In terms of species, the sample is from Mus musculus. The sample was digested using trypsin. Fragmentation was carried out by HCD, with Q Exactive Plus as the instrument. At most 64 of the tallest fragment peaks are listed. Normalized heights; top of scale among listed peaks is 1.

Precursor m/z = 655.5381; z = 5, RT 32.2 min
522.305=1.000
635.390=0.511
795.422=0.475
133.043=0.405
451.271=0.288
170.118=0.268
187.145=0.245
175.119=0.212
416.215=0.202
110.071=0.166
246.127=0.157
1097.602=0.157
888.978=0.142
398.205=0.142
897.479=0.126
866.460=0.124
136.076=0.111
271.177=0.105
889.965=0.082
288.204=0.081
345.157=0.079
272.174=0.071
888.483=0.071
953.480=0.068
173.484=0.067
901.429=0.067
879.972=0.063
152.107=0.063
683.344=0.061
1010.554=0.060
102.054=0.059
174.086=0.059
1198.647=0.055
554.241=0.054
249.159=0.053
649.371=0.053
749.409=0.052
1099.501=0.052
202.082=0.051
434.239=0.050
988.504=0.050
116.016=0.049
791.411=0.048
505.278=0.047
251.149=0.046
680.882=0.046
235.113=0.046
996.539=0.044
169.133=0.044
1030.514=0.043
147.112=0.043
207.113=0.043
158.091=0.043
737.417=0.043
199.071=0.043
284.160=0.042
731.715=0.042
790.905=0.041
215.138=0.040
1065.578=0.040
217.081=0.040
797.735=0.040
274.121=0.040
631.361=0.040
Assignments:
  175.119 y1 +R
  288.204 y2 +I
  451.271 y3 +Y
  522.305 y4 +A
  635.390 y5 +I
  795.422 y6 +C[Carbamidomethyl]
  866.460 y7 +A
  953.480 y8 +S
  202.082 b2 +NS
  416.215 b3 +K[hydroxyisobutyryl]
  749.409 b6 +PVH
  888.483 b15^2+
  1010.554 b17^2+ +LM
  158.091 y1-NH3
  271.177 y2-NH3
  434.239 y3-NH3
  505.278 y4-NH3
  879.972 b15-NH3^2+
  174.086 a2
  187.145 int(TI-CO)
  199.071 int(ES-H2O)
  215.138 int(TI)
  217.081 int(ES)
  246.127 int(C[Carbamidomethyl]I-CO)
  251.149 int(HI)
  274.121 int(C[Carbamidomethyl]I)
  345.157 int(AC[Carbamidomethyl]I)
  649.371 int(PVHTTI)
  102.054 imm E
  110.071 imm H
  133.043 imm C(cam)
  136.076 imm Y
  888.978 b15^2+ isotope
Candidates, best first:
1. NSK[hydroxyisobutyryl]PVHTTILNPHIHLMGDESAC[Carbamidomethyl]IAYIR (40%)